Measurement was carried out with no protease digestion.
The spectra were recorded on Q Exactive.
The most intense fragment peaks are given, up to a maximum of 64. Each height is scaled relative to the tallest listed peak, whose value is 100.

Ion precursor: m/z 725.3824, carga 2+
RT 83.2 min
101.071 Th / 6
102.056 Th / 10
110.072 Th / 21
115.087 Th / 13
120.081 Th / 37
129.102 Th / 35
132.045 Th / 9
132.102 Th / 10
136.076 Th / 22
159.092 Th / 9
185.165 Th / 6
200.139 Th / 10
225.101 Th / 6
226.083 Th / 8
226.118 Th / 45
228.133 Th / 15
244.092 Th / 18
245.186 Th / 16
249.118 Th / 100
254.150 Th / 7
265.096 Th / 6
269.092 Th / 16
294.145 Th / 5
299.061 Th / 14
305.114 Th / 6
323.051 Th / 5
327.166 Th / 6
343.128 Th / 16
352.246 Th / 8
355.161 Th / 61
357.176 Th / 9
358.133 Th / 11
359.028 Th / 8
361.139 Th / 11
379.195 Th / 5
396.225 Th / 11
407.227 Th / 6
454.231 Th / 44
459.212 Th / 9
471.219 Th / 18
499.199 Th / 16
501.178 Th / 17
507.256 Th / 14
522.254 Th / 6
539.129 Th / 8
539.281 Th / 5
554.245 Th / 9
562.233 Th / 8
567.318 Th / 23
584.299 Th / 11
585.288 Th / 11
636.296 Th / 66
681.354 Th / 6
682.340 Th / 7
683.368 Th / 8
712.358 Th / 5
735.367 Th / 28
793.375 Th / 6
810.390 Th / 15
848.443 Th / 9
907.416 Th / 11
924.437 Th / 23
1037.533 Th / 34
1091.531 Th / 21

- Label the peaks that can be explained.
  - 101.071: immonium Q
- 102.056: immonium E
- 132.102: y1
- 245.186: y2
- 254.150: a3
- 379.195: b4
- 507.256: b5
- 584.299: y5-H2O
- 585.288: y5-NH3
- 636.296: b6
- 735.367: b7
- 848.443: b8
- 1091.531: b10

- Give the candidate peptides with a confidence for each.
  - (pyro)-QGLPQEVLNENLL [0.99]